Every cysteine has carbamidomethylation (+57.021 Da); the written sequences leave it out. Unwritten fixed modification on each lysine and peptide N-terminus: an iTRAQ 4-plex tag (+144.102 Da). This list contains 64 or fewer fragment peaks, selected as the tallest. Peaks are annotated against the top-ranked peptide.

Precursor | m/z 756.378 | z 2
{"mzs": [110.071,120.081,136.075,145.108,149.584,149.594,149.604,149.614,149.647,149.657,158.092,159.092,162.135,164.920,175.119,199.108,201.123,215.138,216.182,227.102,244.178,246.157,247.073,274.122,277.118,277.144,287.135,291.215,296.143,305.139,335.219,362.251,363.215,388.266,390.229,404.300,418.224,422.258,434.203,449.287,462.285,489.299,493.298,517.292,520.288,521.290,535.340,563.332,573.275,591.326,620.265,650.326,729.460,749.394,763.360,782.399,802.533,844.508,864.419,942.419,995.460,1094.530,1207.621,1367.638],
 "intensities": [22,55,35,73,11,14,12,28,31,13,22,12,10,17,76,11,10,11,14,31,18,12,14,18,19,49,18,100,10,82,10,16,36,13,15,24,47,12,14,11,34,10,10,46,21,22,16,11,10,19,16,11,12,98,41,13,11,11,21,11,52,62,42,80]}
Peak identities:
  175.119 y1 +R
  650.326 y5
  749.394 y6 +V
  864.419 y7 +D
  995.460 y8 +M
  1094.530 y9 +V
  1207.621 y10 +L
  305.139 b1 +C
  418.224 b2 +L
  517.292 b3 +V
  763.360 b5 +MD
  158.092 y1-NH3
  287.135 y2-NH3
  434.203 y3-NH3
  277.144 a1
  390.229 a2
  489.299 a3
  247.073 internal-MD
  277.118 internal-FE
  120.081 imm(F)
  145.108 intact tag
Best hit: CLVMDVQAFER 0.99
Formula: C62[13C]3H106N17[15N]O19S2
Intensity explained: 50%
Bond coverage: 7 of 10
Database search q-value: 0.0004
Protein match: cAMP-dependent protein kinase type II-alpha regulatory subunit (Prkar2a, P12367)
Organism: Mus musculus
Observed mass: 1510.741 Da
Residues the ladder does not order: Q7-E10

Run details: The sample originates from Mus musculus. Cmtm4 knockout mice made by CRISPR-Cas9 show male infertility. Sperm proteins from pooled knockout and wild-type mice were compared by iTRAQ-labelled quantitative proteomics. Conditions of this sample: material: sperm; itraq mix: Cmtm4 knockout and wild type. The digest was prepared with trypsin. Instrument for these spectra: Q Exactive.